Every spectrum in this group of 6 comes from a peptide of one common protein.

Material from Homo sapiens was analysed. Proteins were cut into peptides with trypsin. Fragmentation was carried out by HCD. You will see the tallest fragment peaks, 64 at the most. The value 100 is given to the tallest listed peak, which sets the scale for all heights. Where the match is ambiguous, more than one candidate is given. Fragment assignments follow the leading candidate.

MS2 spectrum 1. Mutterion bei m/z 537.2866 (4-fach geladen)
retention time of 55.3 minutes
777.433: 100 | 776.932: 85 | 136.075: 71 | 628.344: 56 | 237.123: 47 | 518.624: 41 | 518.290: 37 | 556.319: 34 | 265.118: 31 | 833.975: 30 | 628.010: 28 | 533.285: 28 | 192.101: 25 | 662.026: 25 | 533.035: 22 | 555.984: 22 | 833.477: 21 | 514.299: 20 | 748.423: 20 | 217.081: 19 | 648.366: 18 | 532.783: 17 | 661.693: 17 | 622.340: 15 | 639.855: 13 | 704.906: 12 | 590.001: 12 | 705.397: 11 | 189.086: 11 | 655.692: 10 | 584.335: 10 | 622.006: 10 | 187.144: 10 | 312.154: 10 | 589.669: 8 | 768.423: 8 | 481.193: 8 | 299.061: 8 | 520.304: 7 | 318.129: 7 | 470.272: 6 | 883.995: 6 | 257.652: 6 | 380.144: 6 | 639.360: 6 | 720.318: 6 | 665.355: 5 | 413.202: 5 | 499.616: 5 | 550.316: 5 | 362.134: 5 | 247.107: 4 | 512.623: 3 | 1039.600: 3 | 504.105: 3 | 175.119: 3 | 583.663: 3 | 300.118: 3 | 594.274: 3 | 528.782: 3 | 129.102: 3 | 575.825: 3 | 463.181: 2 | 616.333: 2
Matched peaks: {"immonium Y": 136.075, "y1": 175.119, "int(TD-28)": 189.086, "int(TD)": 217.081, "a2": 237.123, "b2-18": 247.107, "y4^2": 257.652, "b2": 265.118, "int(TDT-18)": 300.118, "int(TDT)": 318.129, "b3-18": 362.134, "b3": 380.144, "b4-18": 463.181, "y11^3": 470.272, "b4": 481.193, "y4": 514.299, "y13^3": 518.290, "y13^3 isotope": 518.624, "y8^2": 520.304, "precursor-18^4": 532.783, "precursor-17^4": 533.035, "precursor-17^4 isotope": 533.285, "y14^3": 555.984, "y14^3 isotope": 556.319, "y9-17^2": 575.825, "y9^2": 584.335, "y15^3": 589.669, "y15^3 isotope": 590.001, "b5": 594.274, "y16^3": 628.010, "y16^3 isotope": 628.344, "y10-17^2": 639.855, "y10^2": 648.366, "y17^3": 661.693, "y17^3 isotope": 662.026, "y11^2": 704.906, "b7-18": 720.318, "y12^2": 748.423, "y13-17^2": 768.423, "y13^2": 776.932, "y13^2 isotope": 777.433, "y14^2": 833.477, "y14^2 isotope": 833.975, "y15^2": 883.995, "y8": 1039.600}
Matches:
1) YTDTLGSIQQHFLKPLQ[Deamidated]R (0.99)

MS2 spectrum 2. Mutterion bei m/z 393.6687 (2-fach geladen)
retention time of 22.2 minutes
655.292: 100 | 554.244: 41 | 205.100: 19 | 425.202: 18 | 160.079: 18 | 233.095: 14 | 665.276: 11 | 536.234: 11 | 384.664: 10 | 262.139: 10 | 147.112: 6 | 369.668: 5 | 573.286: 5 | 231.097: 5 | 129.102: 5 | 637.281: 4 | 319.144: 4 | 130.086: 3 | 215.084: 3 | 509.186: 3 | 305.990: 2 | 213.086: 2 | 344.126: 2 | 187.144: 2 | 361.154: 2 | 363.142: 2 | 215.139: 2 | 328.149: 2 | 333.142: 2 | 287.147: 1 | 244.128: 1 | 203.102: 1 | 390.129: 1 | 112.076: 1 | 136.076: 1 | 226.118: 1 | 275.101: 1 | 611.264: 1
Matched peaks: {"y1-18": 129.102, "y1-17": 130.086, "immonium Y": 136.076, "y1": 147.112, "int(TE-28)": 203.102, "a2": 205.100, "int(TE-18)": 213.086, "b2-18": 215.084, "int(TE)": 231.097, "b2": 233.095, "y2-18": 244.128, "y2": 262.139, "y5-18^2": 319.144, "y5^2": 328.149, "b3-18": 344.126, "precursor-18^2": 384.664, "y3": 425.202, "int(TEYD)": 509.186, "y4-18": 536.234, "y4": 554.244, "y5-18": 637.281, "y5": 655.292}
Matches:
1) MTEYDK (0.99)

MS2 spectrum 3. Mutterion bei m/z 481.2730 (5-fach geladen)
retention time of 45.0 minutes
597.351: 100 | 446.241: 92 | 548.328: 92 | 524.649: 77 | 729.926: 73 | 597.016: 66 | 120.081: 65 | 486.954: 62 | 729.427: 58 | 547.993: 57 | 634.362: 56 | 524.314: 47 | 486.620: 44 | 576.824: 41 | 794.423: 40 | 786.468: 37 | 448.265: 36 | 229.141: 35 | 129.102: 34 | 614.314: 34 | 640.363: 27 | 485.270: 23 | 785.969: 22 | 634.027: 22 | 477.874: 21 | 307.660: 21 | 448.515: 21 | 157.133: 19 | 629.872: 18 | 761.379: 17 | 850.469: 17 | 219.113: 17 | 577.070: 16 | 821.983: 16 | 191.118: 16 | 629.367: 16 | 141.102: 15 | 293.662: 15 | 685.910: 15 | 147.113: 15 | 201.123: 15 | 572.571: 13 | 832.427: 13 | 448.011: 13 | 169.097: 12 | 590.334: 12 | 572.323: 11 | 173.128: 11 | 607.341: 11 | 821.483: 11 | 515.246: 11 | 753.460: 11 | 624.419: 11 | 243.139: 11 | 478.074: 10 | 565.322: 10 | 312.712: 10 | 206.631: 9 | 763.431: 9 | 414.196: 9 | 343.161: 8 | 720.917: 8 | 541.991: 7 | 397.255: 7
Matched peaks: {"immonium F": 120.081, "y1-18": 129.102, "y1": 147.113, "b5^2": 243.139, "b6^2": 307.660, "y5^2": 312.712, "int(NVE)": 343.161, "y3": 397.255, "precursor-17^5": 477.874, "precursor-17^5 isotope": 478.074, "b5": 485.270, "y12^3": 486.620, "y12^3 isotope": 486.954, "y13^3": 524.314, "y13^3 isotope": 524.649, "y14^3": 547.993, "y14^3 isotope": 548.328, "y9^2": 565.322, "y15^3": 597.016, "y15^3 isotope": 597.351, "b6": 614.314, "y5": 624.419, "y10^2": 629.367, "y10^2 isotope": 629.872, "y11^2": 685.910, "y12-17^2": 720.917, "y12^2": 729.427, "y12^2 isotope": 729.926, "y6": 753.460, "b7": 761.379, "y13^2": 785.969, "y13^2 isotope": 786.468, "y14^2": 821.483, "y14^2 isotope": 821.983, "b8": 832.427}
Matches:
1) VKDAAEFAISIKYNVEVKHIK (0.99)

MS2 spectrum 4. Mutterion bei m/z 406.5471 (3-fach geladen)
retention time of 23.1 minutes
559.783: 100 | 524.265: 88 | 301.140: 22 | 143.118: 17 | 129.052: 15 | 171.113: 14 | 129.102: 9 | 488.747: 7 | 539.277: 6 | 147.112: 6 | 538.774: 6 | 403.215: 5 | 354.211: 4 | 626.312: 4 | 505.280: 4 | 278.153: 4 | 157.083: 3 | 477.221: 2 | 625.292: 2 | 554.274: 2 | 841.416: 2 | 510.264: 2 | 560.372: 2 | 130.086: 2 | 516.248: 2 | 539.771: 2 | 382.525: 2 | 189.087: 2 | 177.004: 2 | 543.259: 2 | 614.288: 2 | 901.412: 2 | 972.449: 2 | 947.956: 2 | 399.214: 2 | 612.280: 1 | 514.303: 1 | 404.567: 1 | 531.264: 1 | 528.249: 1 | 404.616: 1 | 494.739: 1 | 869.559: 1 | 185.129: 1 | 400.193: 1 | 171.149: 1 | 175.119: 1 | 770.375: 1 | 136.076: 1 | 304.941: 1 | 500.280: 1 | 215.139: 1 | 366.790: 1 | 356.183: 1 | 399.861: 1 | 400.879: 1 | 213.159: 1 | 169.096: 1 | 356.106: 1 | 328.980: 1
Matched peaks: {"y1-18": 129.102, "y1-17": 130.086, "a2": 143.118, "y1": 147.112, "b2": 171.113, "y2": 278.153, "y8^2": 488.747, "y4": 505.280, "y9^2": 524.265, "y10^2": 559.783}
Matches:
1) VAAAREDVQMK (0.99)

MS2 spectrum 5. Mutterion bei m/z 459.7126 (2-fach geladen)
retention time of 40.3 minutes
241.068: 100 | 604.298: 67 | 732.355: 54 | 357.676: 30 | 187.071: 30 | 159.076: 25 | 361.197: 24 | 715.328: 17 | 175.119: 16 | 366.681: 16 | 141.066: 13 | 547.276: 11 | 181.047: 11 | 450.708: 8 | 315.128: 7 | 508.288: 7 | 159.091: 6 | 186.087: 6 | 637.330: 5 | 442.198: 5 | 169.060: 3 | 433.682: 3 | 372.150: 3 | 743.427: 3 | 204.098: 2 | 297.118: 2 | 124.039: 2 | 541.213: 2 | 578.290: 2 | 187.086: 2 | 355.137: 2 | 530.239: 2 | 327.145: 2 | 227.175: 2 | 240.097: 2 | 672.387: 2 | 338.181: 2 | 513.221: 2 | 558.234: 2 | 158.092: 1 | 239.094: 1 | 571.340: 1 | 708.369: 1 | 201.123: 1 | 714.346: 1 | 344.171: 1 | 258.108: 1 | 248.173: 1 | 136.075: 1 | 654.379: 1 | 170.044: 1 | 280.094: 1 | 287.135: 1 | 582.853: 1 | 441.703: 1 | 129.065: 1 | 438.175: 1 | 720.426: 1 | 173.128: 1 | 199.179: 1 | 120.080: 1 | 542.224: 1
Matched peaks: {"y1-17": 158.092, "a2": 159.076, "immonium W": 159.091, "b2-18": 169.060, "b2-17": 170.044, "y1": 175.119, "int(QG)": 186.087, "b2": 187.071, "int(Q[Deamidated]Q)": 258.108, "a3": 287.135, "b3-18": 297.118, "b3": 315.128, "y2-17": 344.171, "y2": 361.197, "y5^2": 366.681, "b4": 372.150, "precursor-18^2": 450.708, "y3": 547.276, "b5": 558.234, "y4": 604.298, "y5-17": 715.328, "y5": 732.355}
Matches:
1) GQ[Deamidated]QGWWR (0.99)

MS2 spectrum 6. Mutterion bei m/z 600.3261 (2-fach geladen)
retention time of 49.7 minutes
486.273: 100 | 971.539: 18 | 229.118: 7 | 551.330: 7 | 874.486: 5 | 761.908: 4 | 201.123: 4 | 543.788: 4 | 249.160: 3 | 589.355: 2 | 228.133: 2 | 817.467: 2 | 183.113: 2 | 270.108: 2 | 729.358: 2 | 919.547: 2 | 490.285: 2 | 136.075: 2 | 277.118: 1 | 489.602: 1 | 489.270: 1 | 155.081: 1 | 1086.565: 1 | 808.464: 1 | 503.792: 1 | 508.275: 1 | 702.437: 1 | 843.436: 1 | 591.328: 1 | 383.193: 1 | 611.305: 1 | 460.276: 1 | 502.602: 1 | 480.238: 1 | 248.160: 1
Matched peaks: {"int(PG)": 155.081, "a2": 201.123, "b2": 229.118, "y2": 248.160, "int(N[Deamidated]PG)": 270.108, "b4": 383.193, "y9^2": 486.273, "y4": 490.285, "y10^2": 543.788, "y5": 589.355, "precursor-18^2": 591.328, "b6": 611.305, "y6": 702.437, "y7": 817.467, "y8": 874.486, "y9": 971.539, "y10": 1086.565}
Matches:
1) LN[Deamidated]PGDIVELTK (0.99)

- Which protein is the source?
  Proto-oncogene vav (VAV1, P15498).

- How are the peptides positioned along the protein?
  MTEYDK (189-194), YTDTLGSIQQHFLKPLQR (209-226), VAAAREDVQMK (297-307), LNPGDIVELTK (619-629), VKDAAEFAISIKYNVEVKHIK (699-719), GQQGWWR (816-822).

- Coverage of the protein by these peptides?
  74 of the 845 residues, or 9%.